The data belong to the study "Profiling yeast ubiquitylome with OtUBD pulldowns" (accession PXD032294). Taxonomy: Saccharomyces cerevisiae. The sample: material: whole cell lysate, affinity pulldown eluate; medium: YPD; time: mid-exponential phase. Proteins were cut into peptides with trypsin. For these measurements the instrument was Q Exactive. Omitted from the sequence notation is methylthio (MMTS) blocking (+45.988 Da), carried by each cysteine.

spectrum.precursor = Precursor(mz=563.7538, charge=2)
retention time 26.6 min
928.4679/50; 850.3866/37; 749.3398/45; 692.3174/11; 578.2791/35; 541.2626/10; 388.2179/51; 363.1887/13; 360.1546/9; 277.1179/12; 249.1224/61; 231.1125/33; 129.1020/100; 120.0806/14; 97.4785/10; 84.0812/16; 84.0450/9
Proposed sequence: EFTGNSQSEK
Match probability: 0.99
Molecular formula: C46H71N13O20
Mass error: -0.7 ppm
Bond coverage: 5 of 9
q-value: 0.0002
From protein: Pro-apoptotic serine protease NMA111 (NMA111, P53920)
Residues: 988-997
Taxon: Saccharomyces cerevisiae
Order not fixed by the main ion series: E1-F2, S6-Q7, S8-K10
Ion assignments: 129.1020 [y1-H2O], 249.1224 [a2], 749.3398 [y7], 850.3866 [y8], 578.2791 [y5], 84.0812 [K-NH3 immonium], 120.0806 [F immonium], 363.1887 [y3], 277.1179 [b2], 692.3174 [y6], 360.1546 [b3-H2O], 84.0450 [E-H2O immonium]